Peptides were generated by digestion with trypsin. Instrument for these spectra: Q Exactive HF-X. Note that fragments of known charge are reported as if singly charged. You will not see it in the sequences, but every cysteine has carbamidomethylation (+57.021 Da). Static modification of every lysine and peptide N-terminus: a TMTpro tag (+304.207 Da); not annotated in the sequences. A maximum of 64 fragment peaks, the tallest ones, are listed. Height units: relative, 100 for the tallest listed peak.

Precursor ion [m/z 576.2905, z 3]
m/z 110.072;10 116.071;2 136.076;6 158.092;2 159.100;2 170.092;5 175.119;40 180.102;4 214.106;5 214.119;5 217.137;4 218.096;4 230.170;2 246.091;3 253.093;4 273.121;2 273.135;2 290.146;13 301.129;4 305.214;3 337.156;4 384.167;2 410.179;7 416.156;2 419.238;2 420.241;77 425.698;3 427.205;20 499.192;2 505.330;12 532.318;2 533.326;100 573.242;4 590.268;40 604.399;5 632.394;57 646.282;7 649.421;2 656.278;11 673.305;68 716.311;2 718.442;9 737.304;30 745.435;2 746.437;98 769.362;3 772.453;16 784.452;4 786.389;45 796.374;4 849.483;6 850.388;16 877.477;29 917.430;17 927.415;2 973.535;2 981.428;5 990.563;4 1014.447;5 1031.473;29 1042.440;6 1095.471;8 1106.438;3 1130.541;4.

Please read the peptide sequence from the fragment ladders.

Since the precursor at m/z 576.2905 has charge 3+, its neutral mass is 1725.850 Da.

y ladder, starting at 19.018 for water plus a proton, read from the C-terminus:
y1 175.119: +156.101 = R
y2 290.146: +115.027 = D
y3 427.205: +137.059 = H
y4 590.268: +163.063 = Y
y5 737.304: +147.036 = M(+15.99)
y6 850.388: +113.084 = L/I
y7 981.428: +131.040 = M
y8 1095.471: +114.043 = N
The whole peptide (MH+) lies 631.39 above the last y ion, matching an unresolved gap

From a start of one proton (1.007), the b ions read from the N-terminal end:
b1 420.241: +419.234 = D with the terminal +304.21
b2 533.326: +113.085 = L/I
b3 632.394: +99.068 = V
b4 746.437: +114.043 = N
b5 877.477: +131.040 = M
b6 990.563: +113.086 = L/I

The peptide assignment is DIVNMLM[Oxidation]YHDR, for which the calculated mass is 1725.850 Da. The mass differences alone cannot distinguish L from I.

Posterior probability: 0.99
Peak labels: H immonium = 110.072; Y immonium = 136.076; y1-NH3 = 158.092; y1 = 175.119; y3^2 = 214.106; internal VN = 214.119; internal NM-CO = 218.096; internal NM = 246.091; internal HD = 253.093; y2-NH3 = 273.121; internal YH-CO = 273.135; y2 = 290.146; internal YH = 301.129; intact tag = 305.214; y3-NH3 = 410.179; internal YHD = 416.156; b1 = 420.241; y6^2 = 425.698; y3 = 427.205; a2 = 505.330; b2 = 533.326; y4-NH3 = 573.242; y4 = 590.268; a3 = 604.399; b3 = 632.394; y5-CH4SO = 673.305; a4 = 718.442; y5 = 737.304; b4 = 746.437; y6-CH4SO = 786.389; a5 = 849.483; y6 = 850.388; b5 = 877.477; y7-CH4SO = 917.430; b6-NH3 = 973.535; y7 = 981.428; b6 = 990.563; y8-CH4SO = 1031.473; y8 = 1095.471; y9-CH4SO = 1130.541